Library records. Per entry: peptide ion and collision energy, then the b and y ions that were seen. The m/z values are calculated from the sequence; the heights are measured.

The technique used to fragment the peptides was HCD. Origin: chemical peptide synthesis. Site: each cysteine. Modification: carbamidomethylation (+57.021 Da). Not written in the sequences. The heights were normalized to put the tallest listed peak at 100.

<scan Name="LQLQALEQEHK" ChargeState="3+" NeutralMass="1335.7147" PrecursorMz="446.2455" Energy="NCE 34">
<productMz>142.589 147.113 207.111 242.150 271.140 284.172 335.661 355.234 392.203 413.214 427.722 491.751 541.273 548.293 554.330 595.812 612.323 667.414 670.315 783.400 854.437 982.495 1095.579</productMz>
<RelativeIntensity>1 14 1 100 1 48 2 9 7 12 6 5 22 7 11 1 1 1 52 30 59 7 1</RelativeIntensity>
<ion>"y2²⁺" "y1" "y3²⁺" "b2" "y4²⁺" "y2" "y5²⁺" "b3" "y6²⁺" "y3" "y7²⁺" "y8²⁺" "y4" "y9²⁺" "b5" "b10²⁺" "y10²⁺" "b6" "y5" "y6" "y7" "y8" "y9"</ion>
</scan>

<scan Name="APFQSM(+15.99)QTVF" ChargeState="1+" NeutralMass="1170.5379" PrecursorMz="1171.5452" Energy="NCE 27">
<productMz>169.097 265.155 316.166 444.224 494.261 531.256 641.296 678.292 728.328 806.350 856.387 907.398 1003.455 1006.466 1100.508</productMz>
<RelativeIntensity>7 1 10 51 4 30 6 44 6 60 8 64 5 100 13</RelativeIntensity>
<ion>"b2" "y2" "b3" "b4" "y4" "b5" "y5" "b6" "y6" "b7" "y7" "b8" "y8" "b9" "y9"</ion>
</scan>

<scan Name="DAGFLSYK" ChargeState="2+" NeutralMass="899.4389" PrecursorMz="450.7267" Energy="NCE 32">
<productMz>147.113 187.071 244.093 310.176 329.184 391.161 397.208 510.292 657.361 714.382 785.419</productMz>
<RelativeIntensity>22 45 17 34 2 2 52 39 19 100 3</RelativeIntensity>
<ion>"y1" "b2" "b3" "y2" "y5²⁺" "b4" "y3" "y4" "y5" "y6" "y7"</ion>
</scan>

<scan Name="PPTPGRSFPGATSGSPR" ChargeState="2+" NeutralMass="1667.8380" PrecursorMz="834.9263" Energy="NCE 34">
<productMz>175.119 195.113 272.172 296.160 359.204 503.257 604.305 606.336 687.350 699.344 737.873 786.400 829.416 840.436 976.485 1063.517 1397.681</productMz>
<RelativeIntensity>59 14 34 53 14 18 11 11 85 16 30 59 100 15 42 65 25</RelativeIntensity>
<ion>"y1" "b2" "y2" "b3" "y3" "y5" "y6" "b6" "y14²⁺" "b15²⁺" "y15²⁺" "y16²⁺" "y9" "b8" "y10" "y11" "b15"</ion>
</scan>